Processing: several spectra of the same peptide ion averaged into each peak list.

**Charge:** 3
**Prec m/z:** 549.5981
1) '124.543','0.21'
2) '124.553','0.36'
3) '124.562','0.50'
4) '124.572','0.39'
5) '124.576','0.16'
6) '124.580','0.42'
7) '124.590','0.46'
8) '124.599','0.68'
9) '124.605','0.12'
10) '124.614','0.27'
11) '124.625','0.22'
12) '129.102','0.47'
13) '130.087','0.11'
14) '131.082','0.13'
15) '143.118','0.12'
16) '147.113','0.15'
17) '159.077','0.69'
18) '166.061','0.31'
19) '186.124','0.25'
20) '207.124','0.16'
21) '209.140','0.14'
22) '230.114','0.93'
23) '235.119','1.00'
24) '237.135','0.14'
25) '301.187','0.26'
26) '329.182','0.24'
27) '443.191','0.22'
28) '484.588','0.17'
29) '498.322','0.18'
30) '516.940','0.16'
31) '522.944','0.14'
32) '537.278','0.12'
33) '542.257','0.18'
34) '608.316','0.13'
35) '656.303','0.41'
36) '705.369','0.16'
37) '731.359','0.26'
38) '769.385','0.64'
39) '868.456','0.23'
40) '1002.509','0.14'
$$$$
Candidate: PHVNVGTIGHVDH[Phospho]GK
Posterior probability: 0.60
Identified fragments: 129.10 y1-H2O, 130.09 y1-NH3, 147.11 y1, 186.12 y2-H2O, 207.12 a2, 235.12 b2, 516.94 prec-H3PO4+++, 705.37 b7

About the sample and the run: Organism: Escherichia coli. Note that fragmentation was by HCD.